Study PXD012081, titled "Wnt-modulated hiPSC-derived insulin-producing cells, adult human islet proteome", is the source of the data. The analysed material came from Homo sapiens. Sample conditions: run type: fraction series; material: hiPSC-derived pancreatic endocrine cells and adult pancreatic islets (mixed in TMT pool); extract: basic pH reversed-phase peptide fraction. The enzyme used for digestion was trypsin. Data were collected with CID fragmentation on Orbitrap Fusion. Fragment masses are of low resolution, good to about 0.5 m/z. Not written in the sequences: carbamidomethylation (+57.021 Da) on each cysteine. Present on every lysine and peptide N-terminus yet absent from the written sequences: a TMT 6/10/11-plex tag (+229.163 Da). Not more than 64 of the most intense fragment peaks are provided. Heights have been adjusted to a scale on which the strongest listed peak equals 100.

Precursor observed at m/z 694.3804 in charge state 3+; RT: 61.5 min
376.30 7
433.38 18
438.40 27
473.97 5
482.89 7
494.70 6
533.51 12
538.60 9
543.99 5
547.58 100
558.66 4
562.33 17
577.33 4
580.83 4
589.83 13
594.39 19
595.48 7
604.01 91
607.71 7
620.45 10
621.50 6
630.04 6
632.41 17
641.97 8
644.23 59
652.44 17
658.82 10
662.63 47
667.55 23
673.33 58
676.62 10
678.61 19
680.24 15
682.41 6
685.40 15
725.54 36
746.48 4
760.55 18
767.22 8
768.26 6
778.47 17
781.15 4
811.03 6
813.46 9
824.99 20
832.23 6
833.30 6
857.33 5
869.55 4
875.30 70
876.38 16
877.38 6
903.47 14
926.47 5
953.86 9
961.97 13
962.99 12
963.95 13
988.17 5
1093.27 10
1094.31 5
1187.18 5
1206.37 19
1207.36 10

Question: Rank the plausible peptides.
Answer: RSSGFISELPSEEGK
Chance of being right: 99%
Runners-up: none

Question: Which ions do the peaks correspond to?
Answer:
y1: 376.30
y2: 433.38
y6^2: 438.40
b7^2: 482.89
y7^2: 494.70
b8^2: 547.58
y3: 562.33
b9^2: 604.01
b10^2: 652.44
y4-18: 673.33
b5-18: 746.48
b12^2: 760.55
y5: 778.47
b13^2: 824.99
y6: 875.30
y6 isotope: 876.38